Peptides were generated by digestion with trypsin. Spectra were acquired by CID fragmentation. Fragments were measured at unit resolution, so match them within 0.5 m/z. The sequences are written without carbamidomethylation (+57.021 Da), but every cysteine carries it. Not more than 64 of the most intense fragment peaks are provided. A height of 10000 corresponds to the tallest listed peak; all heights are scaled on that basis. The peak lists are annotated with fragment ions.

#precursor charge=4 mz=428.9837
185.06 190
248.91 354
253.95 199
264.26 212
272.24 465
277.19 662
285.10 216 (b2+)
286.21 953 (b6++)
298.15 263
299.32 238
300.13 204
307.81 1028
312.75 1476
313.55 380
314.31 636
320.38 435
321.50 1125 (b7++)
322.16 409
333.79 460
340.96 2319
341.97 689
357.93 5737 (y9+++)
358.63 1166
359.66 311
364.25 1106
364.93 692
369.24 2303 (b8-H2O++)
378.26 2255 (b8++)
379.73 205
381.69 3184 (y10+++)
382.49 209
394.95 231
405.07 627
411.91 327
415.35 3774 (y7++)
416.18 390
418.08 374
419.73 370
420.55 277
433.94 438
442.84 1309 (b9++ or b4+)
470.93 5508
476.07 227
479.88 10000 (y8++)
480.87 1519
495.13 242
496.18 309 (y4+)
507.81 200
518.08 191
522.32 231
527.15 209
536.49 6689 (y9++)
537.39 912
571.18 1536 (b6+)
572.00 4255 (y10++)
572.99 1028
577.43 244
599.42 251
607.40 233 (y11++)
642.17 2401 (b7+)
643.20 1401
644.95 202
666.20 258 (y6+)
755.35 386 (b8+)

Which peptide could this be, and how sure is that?
FHGTGAAIEYAVVHLK, probability 99%

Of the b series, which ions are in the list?
b2, b6, b7 and b8.